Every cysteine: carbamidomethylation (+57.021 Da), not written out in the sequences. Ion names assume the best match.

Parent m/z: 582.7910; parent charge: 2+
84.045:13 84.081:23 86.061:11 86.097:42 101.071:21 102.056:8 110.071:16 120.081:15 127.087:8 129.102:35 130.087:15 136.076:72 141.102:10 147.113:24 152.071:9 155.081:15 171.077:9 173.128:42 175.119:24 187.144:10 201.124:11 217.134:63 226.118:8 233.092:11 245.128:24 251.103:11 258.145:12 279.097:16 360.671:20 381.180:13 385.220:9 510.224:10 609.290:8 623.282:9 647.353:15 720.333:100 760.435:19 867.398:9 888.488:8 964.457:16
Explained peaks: y6 = 720.333; a2 = 173.128; y1-H2O = 129.102; y1 = 147.113; imm. K-NH3 = 84.081; imm. Q = 101.071; y6²⁺ = 360.671; y8 = 964.457; imm. F = 120.081; y1-NH3 = 130.087; imm. Q-NH3 = 84.045; y2-NH3 = 258.145; b2 = 201.124; y5 = 623.282; y7 = 867.398
Putative IDs:
1. TVPFPTSCQK, probability 99%
Mods: only the fixed ones; Precursor mass error: +2.5 ppm; Share of listed intensity explained: 45%; Protein match: Collagen alpha-5(VI) chain (Col6a5, A6H584); Species: Mus musculus; Neutral mass: 1163.567 Da; Order not fixed by the main ion series: T1-V2, T6-Q9

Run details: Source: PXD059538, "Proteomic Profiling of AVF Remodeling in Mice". Organism of origin: Mus musculus. Sample details: material: inferior vena cava tissue; time: postoperative day 7. Peptides were generated by digestion with trypsin. Measured on Q Exactive HF.